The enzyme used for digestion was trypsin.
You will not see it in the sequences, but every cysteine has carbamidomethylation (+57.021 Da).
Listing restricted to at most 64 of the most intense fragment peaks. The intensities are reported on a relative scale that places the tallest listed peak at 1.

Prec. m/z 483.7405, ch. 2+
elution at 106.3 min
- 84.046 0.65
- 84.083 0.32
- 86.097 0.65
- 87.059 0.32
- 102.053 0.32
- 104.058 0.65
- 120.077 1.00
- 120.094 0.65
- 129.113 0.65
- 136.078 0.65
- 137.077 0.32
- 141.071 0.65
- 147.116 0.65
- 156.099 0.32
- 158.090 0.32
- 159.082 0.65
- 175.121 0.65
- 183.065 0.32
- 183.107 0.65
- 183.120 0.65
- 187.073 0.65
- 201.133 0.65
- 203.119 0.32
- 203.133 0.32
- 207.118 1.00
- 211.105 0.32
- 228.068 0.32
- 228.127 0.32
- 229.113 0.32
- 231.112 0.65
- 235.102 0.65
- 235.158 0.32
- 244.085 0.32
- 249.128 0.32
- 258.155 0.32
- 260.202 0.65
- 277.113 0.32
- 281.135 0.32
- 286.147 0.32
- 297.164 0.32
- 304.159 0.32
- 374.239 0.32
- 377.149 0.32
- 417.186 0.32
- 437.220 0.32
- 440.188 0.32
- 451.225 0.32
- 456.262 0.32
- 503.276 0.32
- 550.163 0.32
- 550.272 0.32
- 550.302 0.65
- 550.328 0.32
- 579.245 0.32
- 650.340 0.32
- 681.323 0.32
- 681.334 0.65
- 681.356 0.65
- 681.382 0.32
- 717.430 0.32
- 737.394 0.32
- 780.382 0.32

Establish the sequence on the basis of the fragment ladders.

Precursor record: m/z 483.7405 | charge 2+ | neutral mass 965.466 Da.

y ions read from the C-terminal end; the starting point is water plus a proton (19.018):
y1 175.121: +156.103 = R
y2 304.159: +129.038 = E
y3 451.225: +147.066 = F
y4 550.302: +99.077 = V
y5 681.334: +131.032 = M
The gap from the last y ion to the whole peptide (MH+) is 285.14, which corresponds to a gap that could be E + R, or V + W

We read the b series from the N-terminus, starting from a proton (1.007):
b ion 187.073: +186.066 = a gap that could be W, or A + D, or E + G
b ion 286.147: +99.074 = V
b ion 417.186: +131.039 = M

Putting the steps together: (186.066 Da)VMVFER. This is not a full sequence.

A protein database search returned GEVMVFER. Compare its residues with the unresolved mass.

GE accounts for the 186.066 gap (calc. 186.064).
Total: 965.464 Da calculated, 965.466 Da from the precursor.

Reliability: very strong, 99%
Interpreted peaks:
immonium E-H2O 84.05
immonium E 102.05
immonium R 129.11
y1-NH3 158.09
a2 159.08
y1 175.12
b2 187.07
a3 258.16
b3 286.15
y2 304.16
b4 417.19
y3 451.23
y4 550.30
y5 681.33
y6 780.38